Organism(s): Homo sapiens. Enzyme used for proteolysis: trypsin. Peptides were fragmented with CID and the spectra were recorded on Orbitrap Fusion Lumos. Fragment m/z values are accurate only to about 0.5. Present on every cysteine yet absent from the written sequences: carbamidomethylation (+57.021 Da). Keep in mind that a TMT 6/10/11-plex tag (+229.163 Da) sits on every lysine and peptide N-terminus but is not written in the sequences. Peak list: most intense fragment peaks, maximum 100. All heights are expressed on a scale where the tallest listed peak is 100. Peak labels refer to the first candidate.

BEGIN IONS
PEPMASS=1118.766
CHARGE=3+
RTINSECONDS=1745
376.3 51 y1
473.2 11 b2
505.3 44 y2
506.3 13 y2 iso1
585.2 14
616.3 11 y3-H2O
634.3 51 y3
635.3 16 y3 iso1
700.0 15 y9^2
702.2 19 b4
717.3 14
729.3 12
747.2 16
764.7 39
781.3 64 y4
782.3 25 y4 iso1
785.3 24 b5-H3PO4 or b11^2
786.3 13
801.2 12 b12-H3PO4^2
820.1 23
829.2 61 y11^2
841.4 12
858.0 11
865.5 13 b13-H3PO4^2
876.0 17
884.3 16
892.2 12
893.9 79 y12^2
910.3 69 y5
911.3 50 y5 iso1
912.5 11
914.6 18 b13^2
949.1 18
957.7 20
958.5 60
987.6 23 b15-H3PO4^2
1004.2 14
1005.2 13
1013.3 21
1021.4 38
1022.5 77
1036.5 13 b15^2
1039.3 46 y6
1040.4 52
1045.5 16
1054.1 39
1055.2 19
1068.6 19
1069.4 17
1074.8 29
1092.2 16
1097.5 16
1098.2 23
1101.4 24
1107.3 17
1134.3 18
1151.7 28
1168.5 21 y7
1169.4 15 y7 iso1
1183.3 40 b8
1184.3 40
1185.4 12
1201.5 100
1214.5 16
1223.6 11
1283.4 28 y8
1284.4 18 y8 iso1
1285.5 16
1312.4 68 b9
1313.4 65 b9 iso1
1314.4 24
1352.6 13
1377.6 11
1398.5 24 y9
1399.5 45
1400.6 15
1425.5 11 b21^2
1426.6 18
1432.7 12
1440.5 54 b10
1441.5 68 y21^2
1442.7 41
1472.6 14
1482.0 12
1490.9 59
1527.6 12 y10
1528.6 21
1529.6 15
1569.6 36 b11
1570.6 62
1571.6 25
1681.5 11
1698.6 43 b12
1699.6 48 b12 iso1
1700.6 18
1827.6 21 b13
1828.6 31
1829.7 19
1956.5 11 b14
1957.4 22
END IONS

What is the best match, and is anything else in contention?
QDNDT(+79.97)GNEEQEEEEDDEEEM(+15.99)EEK, 0.99